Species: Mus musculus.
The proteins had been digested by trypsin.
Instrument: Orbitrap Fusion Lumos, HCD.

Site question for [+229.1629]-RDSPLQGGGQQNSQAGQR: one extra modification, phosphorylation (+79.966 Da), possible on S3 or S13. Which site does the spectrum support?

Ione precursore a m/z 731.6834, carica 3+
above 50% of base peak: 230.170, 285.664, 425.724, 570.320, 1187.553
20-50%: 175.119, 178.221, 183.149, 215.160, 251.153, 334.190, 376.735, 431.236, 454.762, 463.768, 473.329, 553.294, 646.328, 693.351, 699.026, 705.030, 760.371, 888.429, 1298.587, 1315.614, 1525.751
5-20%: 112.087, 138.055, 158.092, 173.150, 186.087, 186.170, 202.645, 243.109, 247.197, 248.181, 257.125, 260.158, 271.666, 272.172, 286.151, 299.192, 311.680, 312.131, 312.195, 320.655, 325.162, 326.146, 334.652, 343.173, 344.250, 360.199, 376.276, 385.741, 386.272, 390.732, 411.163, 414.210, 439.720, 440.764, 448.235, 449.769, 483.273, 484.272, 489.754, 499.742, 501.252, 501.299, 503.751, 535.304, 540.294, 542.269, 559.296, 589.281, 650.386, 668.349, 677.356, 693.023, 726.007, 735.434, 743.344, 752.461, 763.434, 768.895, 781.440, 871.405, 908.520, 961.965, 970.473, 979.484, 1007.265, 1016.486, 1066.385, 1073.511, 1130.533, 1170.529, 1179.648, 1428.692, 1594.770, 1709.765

The modification is on S3: [+229.1629]-RDS[+79.9663]PLQGGGQQNSQAGQR. The signal assigned to y7 at 760.371, y12 at 1187.553 and y13 at 1315.614 is compatible with S3 and not with S13.

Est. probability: 0.99
Peak identities:
- 175.12: y1 +R
- 360.20: y3 +GQ
- 431.24: y4 +A
- 559.30: y5 +Q
- 646.33: y6 +S
- 760.37: y7 +N
- 888.43: y8 +Q
- 1016.49: y9 +Q
- 1073.51: y10 +G
- 1130.53: y11 +G
- 1187.55: y12 +G
- 1315.61: y13 +Q
- 1428.69: y14 +L
- 1525.75: y15 +P
- 386.27: b1 +[+229.1629]-R
- 501.30: b2 +D
- 251.15: b2(2+)
- 334.65: b3(2+) +S[+79.9663]
- 439.72: b5(2+) +PL
- 503.75: b6(2+) +Q
- 589.28: b9(2+) +GGG
- 158.09: y1-17
- 286.15: y2-17
- 343.17: y3-17
- 414.21: y4-17
- 542.27: y5-17
- 743.34: y7-17
- 871.41: y8-17
- 499.74: y9-18(2+)
- 1170.53: y12-17
- 1298.59: y13-17
- 1594.77: y16-98
- 484.27: b2-17
- 570.32: b3-98
- 285.66: b3-98(2+)
- 334.19: b4-98(2+)
- 390.73: b5-98(2+)
- 908.52: b6-98
- 454.76: b6-98(2+)
- 483.27: b7-98(2+)
- 540.29: b9-98(2+)
- 668.35: b11-98(2+)
- 768.90: b13-98(2+)
- 699.03: precursor-98(3+)
- 726.01: precursor-17(3+)
- 186.09: int. QG
- 243.11: int. QN
- 257.13: int. QQ
- 112.09: immonium R-17
- 230.17: tag ion